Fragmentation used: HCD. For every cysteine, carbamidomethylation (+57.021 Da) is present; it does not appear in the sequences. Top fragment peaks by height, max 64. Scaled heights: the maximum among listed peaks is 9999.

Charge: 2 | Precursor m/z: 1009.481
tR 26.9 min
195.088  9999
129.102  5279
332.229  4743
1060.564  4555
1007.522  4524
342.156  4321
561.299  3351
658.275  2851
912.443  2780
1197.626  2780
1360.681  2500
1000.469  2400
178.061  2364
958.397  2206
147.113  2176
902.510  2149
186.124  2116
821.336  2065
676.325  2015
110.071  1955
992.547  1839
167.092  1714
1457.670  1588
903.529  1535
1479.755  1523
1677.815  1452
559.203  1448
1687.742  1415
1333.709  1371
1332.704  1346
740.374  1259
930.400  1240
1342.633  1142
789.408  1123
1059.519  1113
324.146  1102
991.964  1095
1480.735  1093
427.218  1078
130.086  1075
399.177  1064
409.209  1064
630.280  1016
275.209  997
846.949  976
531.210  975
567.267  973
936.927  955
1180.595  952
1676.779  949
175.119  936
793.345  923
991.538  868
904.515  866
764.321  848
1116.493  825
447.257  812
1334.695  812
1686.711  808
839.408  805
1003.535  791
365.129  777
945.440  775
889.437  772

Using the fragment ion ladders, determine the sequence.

The precursor, m/z 1009.481 with charge state 2+, has neutral mass 2016.947 Da.

y series read C-terminus first; origin at water plus a proton (19.018):
y1 147.113: +128.095 = K
y2 275.209: +128.096 = K
y3 332.229: +57.020 = G
y4 447.257: +115.028 = D
y5 561.299: +114.042 = N
y6 676.325: +115.026 = D
y7 789.408: +113.083 = L/I
y9 1003.535: +214.127 = possibly L/I + T (order not shown)
y10 1060.564: +57.029 = G
y11 1197.626: +137.062 = H
y12 1360.681: +163.055 = Y
MH+ exceeds the last y ion by 657.27, corresponding to residues left unassigned

Here is the b series, read from the N-terminus and starting from a proton (1.007):
b2 195.088: +194.081 = possibly G + H (order not shown)
b3 342.156: +147.068 = F
b4 399.177: +57.021 = G
b5 559.203: +160.026 = C(+57.02)
b6 658.275: +99.072 = V
b7 821.336: +163.061 = Y
b8 958.397: +137.061 = H
b? 1342.633: +384.236 = residues left unassigned
b? 1457.670: +115.037 = D

Result: <gap 194.081>FGCVYHG<gap 214.127>LDNDGKK, incomplete where a mass is shown. Leu and Ile weigh the same, so both are written L.

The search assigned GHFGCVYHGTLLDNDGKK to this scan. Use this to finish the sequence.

Gap 194.081 -> GH (194.080)
Gap 214.127 -> TL (214.132)
Peptide mass: 2016.948 Da (calculated).

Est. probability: 99%
Fragment annotation:
110.071  imm(H)
129.102  y1-H2O+
130.086  y1-NH3+
147.113  y1+
167.092  a2+
186.124  int GK
195.088  b2+
275.209  y2+
324.146  b3-H2O+
332.229  y3+
342.156  b3+
365.129  int FGC
399.177  b4+
447.257  y4+
531.210  a5+
559.203  b5+
561.299  y5+
630.280  a6+
658.275  b6+
676.325  y6+
789.408  y7+
793.345  a7+
821.336  b7+
912.443  y16++
930.400  a8+
958.397  b8+
1000.469  parent-H2O++
1003.535  y9+
1060.564  y10+
1180.595  y11-NH3+
1197.626  y11+
1342.633  b12+
1360.681  y12+
1457.670  b13+
1686.711  b15+